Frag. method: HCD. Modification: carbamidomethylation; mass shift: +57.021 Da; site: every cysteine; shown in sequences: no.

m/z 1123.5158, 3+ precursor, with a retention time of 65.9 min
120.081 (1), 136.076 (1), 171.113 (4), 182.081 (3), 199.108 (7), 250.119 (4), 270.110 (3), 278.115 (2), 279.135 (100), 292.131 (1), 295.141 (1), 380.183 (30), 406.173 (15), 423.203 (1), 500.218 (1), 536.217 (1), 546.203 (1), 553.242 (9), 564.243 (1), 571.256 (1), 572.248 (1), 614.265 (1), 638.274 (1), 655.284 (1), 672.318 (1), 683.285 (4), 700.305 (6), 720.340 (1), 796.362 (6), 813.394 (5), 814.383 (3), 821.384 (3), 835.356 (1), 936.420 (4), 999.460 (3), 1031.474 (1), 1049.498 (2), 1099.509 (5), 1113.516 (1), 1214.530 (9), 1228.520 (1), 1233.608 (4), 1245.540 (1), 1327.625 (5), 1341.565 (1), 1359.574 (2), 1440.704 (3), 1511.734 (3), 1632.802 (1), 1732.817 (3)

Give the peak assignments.
182.081	y1 +Y
279.135	y2 +P
380.183	y3 +T
1099.509	y9
1214.530	y10 +D
1327.625	y11 +L
1440.704	y12 +L
1511.734	y13 +A
278.115	b2 +NY
406.173	b3 +Q
553.242	b4 +F
700.305	b5 +F
813.394	b6 +I
999.460	b8 +GE
536.217	b4-NH3
683.285	b5-NH3
796.362	b6-NH3
1341.565	b11-NH3
250.119	a2
672.318	a5
171.113	int. IG
199.108	int. TP
270.110	int. PDG
292.131	int. YQ
423.203	int. QFF
500.218	int. PDGMV
564.243	int. DYRE
571.256	int. PDGMVA
120.081	imm. F
136.076	imm. Y

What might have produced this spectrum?
NYQFFIGENMNPDGMVALLDYREDGVTPY
Confidence in the match: 99%

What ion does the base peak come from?
The peak at m/z 279.135 is y2: the last 2 residues (PY), charge 1+.

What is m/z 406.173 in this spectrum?
Peak at m/z 406.173, assigned b3: the first 3 residues (NYQ), charge 1+.

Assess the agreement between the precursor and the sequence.
From the calculated m/z, 1123.5128, an error of +2.7 ppm follows.